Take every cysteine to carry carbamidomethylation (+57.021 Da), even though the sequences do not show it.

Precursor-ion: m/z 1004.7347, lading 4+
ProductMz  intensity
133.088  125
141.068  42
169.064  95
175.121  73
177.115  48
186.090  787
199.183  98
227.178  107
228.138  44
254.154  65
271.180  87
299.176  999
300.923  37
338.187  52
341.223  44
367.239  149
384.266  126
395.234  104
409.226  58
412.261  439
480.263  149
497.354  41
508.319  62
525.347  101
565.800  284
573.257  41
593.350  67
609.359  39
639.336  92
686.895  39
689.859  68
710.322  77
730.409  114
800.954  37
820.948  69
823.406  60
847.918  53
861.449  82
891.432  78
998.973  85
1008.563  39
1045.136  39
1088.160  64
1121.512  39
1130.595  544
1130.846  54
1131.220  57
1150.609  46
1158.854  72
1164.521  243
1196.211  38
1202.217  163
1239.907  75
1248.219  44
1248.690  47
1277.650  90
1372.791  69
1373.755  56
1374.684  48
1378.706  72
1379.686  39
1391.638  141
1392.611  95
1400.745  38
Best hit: ANLLITEENVHPNDDVNMSQSSNDTFPTAMHIAAYR (confident)
Modified residues: none
Chemical formula: C170H263N49O60S2
Precursor mass error: +15.4 ppm
Cleavages seen: 20 of 35
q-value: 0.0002
Protein match: Fumarate hydratase class II (fumC, A0A2X0QJE4)
Protein positions: 113-148
Observed mass: 4014.910 Da
Fragment annotation: b2-NH3+ = 169.064, y1+ = 175.121, b2+ = 186.090, internal-LL-CO = 199.183, internal-LL = 227.178, internal-NL = 228.138, a3+ = 271.180, b3+ = 299.176, y2+ = 338.187, internal-NLL = 341.223, a4+ = 384.266, b4-NH3+ = 395.234, y3+ = 409.226, b4+ = 412.261, y4+ = 480.263, a5+ = 497.354, b5-NH3+ = 508.319, b5+ = 525.347, y10++ = 565.800, y5+ = 593.350, y11++ = 639.336, y12++ = 689.859, y6+ = 730.409, y15++ = 847.918, y7+ = 861.449, y16++ = 891.432, y18++ = 998.973, y20++ = 1121.512, y10+ = 1130.595, y30+++ = 1130.846, y31+++ = 1164.521, y32+++ = 1202.217, y33+++ = 1239.907, y11+ = 1277.650, y12+ = 1378.706, y25++ = 1391.638

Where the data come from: The sample: material: bacterial cells; medium: meat simulation medium; time: exponential growth phase. Enzymatic digestion was performed using trypsin. Peptides were fragmented with HCD and the spectra were recorded on Q Exactive HF-X.